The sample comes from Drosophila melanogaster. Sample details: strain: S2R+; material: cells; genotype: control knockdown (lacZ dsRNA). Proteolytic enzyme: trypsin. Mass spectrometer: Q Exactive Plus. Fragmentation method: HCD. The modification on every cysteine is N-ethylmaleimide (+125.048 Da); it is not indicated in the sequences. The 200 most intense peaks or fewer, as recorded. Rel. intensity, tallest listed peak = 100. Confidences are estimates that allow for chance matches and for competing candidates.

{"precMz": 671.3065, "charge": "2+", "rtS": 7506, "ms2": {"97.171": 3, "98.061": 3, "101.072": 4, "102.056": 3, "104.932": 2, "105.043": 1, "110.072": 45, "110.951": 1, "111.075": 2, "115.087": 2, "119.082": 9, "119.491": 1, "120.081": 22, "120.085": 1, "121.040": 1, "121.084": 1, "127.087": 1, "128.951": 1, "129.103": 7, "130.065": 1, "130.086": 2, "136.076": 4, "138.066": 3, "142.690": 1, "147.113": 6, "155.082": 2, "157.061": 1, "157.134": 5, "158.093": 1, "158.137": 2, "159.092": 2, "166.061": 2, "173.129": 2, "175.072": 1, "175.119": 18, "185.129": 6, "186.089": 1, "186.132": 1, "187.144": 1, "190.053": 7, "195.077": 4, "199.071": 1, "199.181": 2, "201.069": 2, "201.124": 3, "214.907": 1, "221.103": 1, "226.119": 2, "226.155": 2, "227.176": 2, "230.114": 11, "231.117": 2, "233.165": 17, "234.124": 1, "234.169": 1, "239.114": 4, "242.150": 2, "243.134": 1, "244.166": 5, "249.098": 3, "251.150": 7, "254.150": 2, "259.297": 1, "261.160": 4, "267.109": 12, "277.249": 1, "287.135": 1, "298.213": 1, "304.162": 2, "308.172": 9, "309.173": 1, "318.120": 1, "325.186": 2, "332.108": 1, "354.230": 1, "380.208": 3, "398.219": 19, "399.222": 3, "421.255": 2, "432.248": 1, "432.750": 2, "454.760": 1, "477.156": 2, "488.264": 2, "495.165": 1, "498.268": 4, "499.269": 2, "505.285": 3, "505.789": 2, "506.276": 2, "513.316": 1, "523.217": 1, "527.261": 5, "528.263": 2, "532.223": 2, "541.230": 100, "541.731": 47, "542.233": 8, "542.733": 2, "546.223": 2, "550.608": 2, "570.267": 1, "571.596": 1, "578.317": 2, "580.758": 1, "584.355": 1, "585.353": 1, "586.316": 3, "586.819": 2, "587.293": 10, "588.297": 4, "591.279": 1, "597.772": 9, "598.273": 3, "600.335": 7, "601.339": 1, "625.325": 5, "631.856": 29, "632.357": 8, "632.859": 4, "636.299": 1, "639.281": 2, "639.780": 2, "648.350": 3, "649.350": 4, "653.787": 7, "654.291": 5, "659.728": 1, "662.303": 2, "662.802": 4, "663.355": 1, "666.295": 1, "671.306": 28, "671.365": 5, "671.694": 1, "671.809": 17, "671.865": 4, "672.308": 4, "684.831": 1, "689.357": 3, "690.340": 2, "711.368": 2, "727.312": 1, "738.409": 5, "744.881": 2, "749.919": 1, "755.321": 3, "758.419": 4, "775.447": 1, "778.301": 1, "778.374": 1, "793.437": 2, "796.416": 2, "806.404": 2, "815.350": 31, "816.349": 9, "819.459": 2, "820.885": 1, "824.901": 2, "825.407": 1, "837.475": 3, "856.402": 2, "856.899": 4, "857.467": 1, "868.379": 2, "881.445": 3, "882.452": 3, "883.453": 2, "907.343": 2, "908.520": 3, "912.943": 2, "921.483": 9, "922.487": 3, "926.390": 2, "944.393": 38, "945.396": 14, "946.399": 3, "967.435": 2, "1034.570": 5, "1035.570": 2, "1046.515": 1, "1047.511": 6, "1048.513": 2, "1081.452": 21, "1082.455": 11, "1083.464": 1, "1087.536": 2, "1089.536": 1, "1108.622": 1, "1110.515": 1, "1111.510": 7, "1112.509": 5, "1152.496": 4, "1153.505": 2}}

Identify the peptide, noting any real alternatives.
#1 FLHECPWER (confidence 0.99)

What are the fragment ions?
102.056: imm(E), 110.072: imm(H), 111.075: imm(H) isotope, 120.081: imm(F), 121.084: imm(F) isotope, 158.093: y1-NH3, 159.092: imm(W), 175.119: y1, 233.165: a2, 234.169: a2 isotope, 239.114: internal HE-CO, 249.098: internal HE-H2O, 251.150: internal LH, 261.160: b2, 267.109: internal HE, 287.135: y2-NH3, 304.162: y2, 380.208: b3-H2O, 398.219: b3, 399.222: b3 isotope, 477.156: internal HEC-H2O, 495.165: internal HEC, 499.269: a4, 527.261: b4, 528.263: b4 isotope, 532.223: y7-H2O^2, 541.230: y7^2, 541.731: y7^2 isotope, 542.233: y7^2 2nd isotope, 542.733: y7^2 3rd isotope, 570.267: y4-NH3, 587.293: y4, 588.297: y4 isotope, 597.772: y8^2, 598.273: y8^2 isotope, 662.303: precursor-H2O^2, 671.306: precursor^2, 671.809: precursor^2 isotope, 672.308: precursor^2 2nd isotope, 755.321: b5, 815.350: y5, 816.349: y5 isotope, 926.390: y6-H2O, 944.393: y6, 945.396: y6 isotope, 946.399: y6 2nd isotope, 1081.452: y7, 1082.455: y7 isotope, 1083.464: y7 2nd isotope